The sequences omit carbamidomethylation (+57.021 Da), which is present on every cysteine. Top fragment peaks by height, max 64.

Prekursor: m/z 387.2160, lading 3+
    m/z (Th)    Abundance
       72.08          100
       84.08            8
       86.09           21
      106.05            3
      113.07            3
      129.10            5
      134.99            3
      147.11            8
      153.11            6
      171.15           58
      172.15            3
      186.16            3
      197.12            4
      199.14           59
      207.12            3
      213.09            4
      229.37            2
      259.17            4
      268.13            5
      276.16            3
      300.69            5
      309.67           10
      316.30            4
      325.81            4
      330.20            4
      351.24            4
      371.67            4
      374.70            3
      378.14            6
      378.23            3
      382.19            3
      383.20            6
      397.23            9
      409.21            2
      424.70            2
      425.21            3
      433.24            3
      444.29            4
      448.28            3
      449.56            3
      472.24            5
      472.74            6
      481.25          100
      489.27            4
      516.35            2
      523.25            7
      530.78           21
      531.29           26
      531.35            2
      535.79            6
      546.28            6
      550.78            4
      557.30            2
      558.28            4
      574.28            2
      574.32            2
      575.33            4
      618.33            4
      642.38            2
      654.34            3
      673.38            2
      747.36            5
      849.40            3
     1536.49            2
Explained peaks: 72.08 (Imm-V); 86.09 (Imm-L/I); 129.10 (y1-H2O); 147.11 (y1); 171.15 (a2); 199.14 (b2); 309.67 (y5^2); 424.70 (y7^2); 472.24 (y8-H2O^2); 472.74 (y8-NH3^2); 481.25 (y8^2); 489.27 (y4); 530.78 (y9^2); 531.29 (y9^2 13C); 618.33 (y5); 747.36 (y6)
First choice: VVITEEGERK, 0.99
Modifications: none; Formula: C49H86N14O18; Theoretical neutral mass: 1158.6245 Da; Mass error: +1.5 ppm; Bonds covered: 7 of 9; Residues whose order the peaks leave open: G7-R9

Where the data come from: Species: Morus alba. Recorded for this sample: material: suspension culture cells; extract: total protein, phenol extraction, tryptic digest; time: 48 h. Digestion enzyme: trypsin. Acquired on 6550 iFunnel Q-TOF LC/MS with CID.